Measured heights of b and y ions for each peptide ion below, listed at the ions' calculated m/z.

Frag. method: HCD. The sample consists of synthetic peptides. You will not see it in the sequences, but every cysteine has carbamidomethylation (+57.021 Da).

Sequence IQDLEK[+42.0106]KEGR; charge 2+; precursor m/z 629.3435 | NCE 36
175.1190 10 y1
232.1404 29 y2
242.1499 15 b2
330.1954 5 y5(2+)
357.1768 23 b3
361.1830 19 y3
394.7167 2 y6(2+)
451.2587 11 y7(2+)
489.2780 22 y4
508.7722 10 y8(2+)
572.8015 10 y9(2+)
659.3835 34 y5
788.4261 36 y6
901.5101 37 y7
1016.5371 100 y8
1026.5466 2 b8
1144.5957 12 y9

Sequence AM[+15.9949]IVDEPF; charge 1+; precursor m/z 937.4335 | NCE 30
166.0863 12 y1
219.0798 100 b2
263.1390 46 y2
332.1638 96 b3
392.1816 3 y3
431.2323 19 b4
546.2592 16 b5
675.3018 10 b6

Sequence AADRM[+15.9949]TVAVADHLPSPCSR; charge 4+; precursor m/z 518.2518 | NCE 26
143.0815 5 b2
175.1190 7 y1
260.1208 7 y4(2+)
331.6500 11 b6(2+)
352.1632 8 y6(2+)
381.1842 8 b7(2+)
416.7027 1 b8(2+)
422.1816 1 y3
437.2154 7 y12(3+)
466.2369 4 b9(2+)
477.2347 7 y8(2+)
517.9243 12 b15(3+)
519.2344 15 y4
534.7482 4 y9(2+)
561.2449 4 b5
570.2667 20 y10(2+)
604.9663 1 y16(3+)
619.8010 28 y11(2+)
627.7984 5 b12(2+)
643.3086 15 y17(3+)
655.3195 100 y12(2+)
662.2927 23 b6
666.9877 5 y18(3+)
684.3405 4 b13(2+)
703.3192 71 y6
704.8537 7 y13(2+)
776.3828 1 b15(2+)
816.4033 8 y7
832.3982 7 b8

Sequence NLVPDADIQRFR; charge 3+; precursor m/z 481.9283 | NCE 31
175.1190 4 y1
228.1343 17 b2
322.1874 1 y2
327.2027 12 b3
360.2192 17 y5(2+)
417.7327 1 y6(2+)
453.2512 38 y7(2+)
510.7647 8 y8(2+)
559.2911 100 y9(2+)
608.8253 37 y10(2+)
665.3673 2 y11(2+)
719.4311 2 y5

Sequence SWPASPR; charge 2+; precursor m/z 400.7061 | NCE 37
175.1190 13 y1
264.1505 13 y5(2+)
272.1717 10 y2
274.1186 10 b2
359.2037 21 y3
430.2408 50 y4
527.2936 100 y5

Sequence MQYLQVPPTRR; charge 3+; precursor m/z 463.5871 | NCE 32
175.1190 18 y1
260.1064 23 b2
265.1639 2 y4(2+)
313.6903 33 y5(2+)
363.2245 7 y6(2+)
423.1697 4 b3
427.2538 15 y7(2+)
483.7958 31 y8(2+)
529.3205 6 y4
565.3275 100 y9(2+)
626.3733 30 y5
629.3568 33 y10(2+)
725.4417 4 y6
853.5002 2 y7